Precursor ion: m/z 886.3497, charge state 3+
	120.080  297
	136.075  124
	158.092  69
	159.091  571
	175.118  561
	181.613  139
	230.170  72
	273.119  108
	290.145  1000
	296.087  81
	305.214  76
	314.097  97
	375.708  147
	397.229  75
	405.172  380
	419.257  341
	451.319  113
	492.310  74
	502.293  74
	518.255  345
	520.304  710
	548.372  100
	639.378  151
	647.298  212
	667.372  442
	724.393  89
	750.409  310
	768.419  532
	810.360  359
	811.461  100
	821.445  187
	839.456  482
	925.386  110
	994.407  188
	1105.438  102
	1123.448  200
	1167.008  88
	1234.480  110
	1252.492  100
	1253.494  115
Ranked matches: {"(+304.21)-NTFTAWS(+79.97)DEES(+79.97)DYEIDDR": 0.99}
Modifications: a TMTpro tag on the N-terminus, phosphorylation on S7 and phosphorylation on S11
Monoisotopic mass: 2656.0216 Da
Precursor error: +2.1 ppm
Explained intensity: 87%
Bonds covered: 12 of 17
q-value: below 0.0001
Protein's organism: Homo sapiens
Assigned peaks: y(1) (175.118) | y(2) (290.145) | y(3) (405.172) | y(4) (518.255) | y(5) (647.298) | y(6) (810.360) | y(7) (925.386) | b(1) (419.257) | b(2) (520.304) | b(3) (667.372) | b(4) (768.419) | b(5) (839.456) | y(1)-NH3 (158.092) | y(2)-NH3 (273.119) | y(8)-H3PO4 (994.407) | y(9)-H3PO4 (1123.448) | y(10)-H3PO4 (1252.492) | b(2)-H2O (502.293) | b(4)-H2O (750.409) | b(5)-H2O (821.445) | a(2) (492.310) | a(3) (639.378) | a(5) (811.461) | imm(F) (120.080) | imm(Y) (136.075) | imm(W) (159.091) | cleaved tag (305.214) | y(10)-H3PO4 M+1 (1253.494)

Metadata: The sample was taken from Homo sapiens. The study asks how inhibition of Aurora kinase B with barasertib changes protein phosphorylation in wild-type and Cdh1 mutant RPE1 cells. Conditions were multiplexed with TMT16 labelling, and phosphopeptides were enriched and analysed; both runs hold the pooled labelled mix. The sample was digested using trypsin. The peptide ions were fragmented by HCD; the mass spectrometer was Orbitrap Eclipse.